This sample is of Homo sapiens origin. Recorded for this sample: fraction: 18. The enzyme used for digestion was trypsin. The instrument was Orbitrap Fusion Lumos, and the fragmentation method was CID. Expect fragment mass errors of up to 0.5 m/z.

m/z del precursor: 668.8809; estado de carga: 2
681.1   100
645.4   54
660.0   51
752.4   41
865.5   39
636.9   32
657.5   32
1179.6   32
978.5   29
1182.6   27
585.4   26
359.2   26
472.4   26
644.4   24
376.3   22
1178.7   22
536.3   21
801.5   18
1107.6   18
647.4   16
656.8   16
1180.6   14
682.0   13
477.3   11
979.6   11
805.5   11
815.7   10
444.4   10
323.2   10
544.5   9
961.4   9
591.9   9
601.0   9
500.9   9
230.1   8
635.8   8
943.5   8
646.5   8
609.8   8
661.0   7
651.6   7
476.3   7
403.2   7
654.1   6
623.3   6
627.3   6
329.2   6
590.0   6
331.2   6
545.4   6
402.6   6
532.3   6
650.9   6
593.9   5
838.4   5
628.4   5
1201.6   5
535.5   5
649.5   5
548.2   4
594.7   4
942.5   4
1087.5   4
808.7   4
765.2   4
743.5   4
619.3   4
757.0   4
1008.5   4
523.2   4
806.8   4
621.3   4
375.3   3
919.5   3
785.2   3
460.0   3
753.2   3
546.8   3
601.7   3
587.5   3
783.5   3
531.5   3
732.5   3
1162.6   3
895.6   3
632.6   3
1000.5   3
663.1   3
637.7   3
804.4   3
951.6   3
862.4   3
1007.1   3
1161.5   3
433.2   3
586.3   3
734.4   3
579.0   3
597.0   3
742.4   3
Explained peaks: 376.3 is y1; 536.3 is y2; 752.4 is y4; 865.5 is y5; 978.5 is y6; 359.2 is b1; 472.4 is b2; 585.4 is b3; 801.5 is b5; 961.4 is b6; 647.4 is y3-H2O; 734.4 is y4-H2O; 783.5 is b5-H2O; 943.5 is b6-H2O; 331.2 is a1; 444.4 is a2; 644.4 is a4; 660.0 is prec-H2O 2+; 586.3 is b3 13C; 979.6 is y6 13C
Rank 1: [+229.1629]-EIISEC[+57.0215]K[+229.1629] (prob. 0.90)
Modified residues: a TMT 6/10/11-plex tag on the N-terminus, carbamidomethylation on C6 and a TMT 6/10/11-plex tag on K7
Formula: C52[13C]8H103N11[15N]2O18S
Precursor mass error: -0.1 ppm
Matched intensity: 36%
Bonds covered: 5 of 6
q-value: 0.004
Protein: Ubiquitin-associated and SH3 domain-containing protein B (UBASH3B, Q8TF42)
Protein's organism: Homo sapiens
Precursor neutral mass: 1335.747 Da